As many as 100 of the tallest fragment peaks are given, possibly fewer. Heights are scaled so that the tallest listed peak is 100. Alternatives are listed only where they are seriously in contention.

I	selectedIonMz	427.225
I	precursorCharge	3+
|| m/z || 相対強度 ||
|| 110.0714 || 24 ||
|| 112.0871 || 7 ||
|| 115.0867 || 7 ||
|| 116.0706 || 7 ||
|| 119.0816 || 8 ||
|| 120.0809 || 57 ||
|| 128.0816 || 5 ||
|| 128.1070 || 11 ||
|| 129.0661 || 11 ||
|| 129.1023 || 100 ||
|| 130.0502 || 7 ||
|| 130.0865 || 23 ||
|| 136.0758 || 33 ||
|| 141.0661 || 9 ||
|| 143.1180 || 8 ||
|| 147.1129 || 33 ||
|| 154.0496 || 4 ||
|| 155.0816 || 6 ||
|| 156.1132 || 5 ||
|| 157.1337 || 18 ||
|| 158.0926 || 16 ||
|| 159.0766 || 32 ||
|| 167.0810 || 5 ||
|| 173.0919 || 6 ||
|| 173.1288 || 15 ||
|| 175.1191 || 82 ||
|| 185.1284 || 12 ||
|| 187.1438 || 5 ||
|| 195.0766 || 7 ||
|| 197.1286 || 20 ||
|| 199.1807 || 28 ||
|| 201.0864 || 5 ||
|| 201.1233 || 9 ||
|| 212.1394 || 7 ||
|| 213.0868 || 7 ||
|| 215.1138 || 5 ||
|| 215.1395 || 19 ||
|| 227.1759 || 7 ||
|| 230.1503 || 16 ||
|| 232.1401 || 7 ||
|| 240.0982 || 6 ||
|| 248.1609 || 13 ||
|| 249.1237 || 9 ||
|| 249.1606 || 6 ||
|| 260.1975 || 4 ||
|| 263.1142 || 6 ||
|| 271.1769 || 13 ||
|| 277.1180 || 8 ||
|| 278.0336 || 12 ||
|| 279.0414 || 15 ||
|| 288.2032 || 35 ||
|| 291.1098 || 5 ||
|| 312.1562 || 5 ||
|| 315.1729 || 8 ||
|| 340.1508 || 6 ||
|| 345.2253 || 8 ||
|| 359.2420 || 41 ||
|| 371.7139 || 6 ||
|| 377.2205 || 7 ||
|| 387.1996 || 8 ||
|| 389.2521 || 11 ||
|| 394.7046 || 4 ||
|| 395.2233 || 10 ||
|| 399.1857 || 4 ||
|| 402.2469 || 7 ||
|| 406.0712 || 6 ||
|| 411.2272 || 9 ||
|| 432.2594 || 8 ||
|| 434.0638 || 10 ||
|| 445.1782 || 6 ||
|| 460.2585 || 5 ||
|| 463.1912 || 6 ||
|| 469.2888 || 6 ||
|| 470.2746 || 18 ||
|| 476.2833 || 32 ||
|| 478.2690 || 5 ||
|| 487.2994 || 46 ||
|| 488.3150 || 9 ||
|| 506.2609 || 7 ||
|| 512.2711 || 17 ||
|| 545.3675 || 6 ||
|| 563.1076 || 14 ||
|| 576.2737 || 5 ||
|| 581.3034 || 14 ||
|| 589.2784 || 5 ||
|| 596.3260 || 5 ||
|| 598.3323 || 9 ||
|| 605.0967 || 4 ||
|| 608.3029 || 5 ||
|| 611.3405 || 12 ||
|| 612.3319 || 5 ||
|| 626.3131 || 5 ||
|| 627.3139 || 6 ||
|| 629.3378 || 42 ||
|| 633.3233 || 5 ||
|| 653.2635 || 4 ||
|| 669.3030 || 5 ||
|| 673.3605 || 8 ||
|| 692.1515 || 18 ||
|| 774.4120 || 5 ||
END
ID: TKFETE[+57.0215]QALR, 85%
Elemental formula: C55H90N16O19
Monoisotopic mass: 1278.6568 Da
Intensity explained: 29%
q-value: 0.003
Neutral mass: 1278.653 Da
Ion assignments: 175.1191 (y1+), 288.2032 (y2+), 359.2420 (y3+), 487.2994 (y4+), 673.3605 (y5+), 774.4120 (y6+), 230.1503 (b2+), 377.2205 (b3+), 506.2609 (b4+), 158.0926 (y1-NH3+), 271.1769 (y2-NH3+), 469.2888 (y4-H2O+), 470.2746 (y4-NH3+), 581.3034 (y9-NH3++), 212.1394 (b2-H2O+), 478.2690 (a4+), 112.0871 (imm R-NH3), 120.0809 (imm F)

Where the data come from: The sample was taken from Homo sapiens. Sample details: material: integrin adhesion complexes from keratinocytes; time: 72 h culture; extract: DTBP-crosslinked integrin adhesion complex isolation, in-gel trypsin digestion. The protein sample was treated with trypsin for digestion. Measurements were performed with Q Exactive HF as the instrument.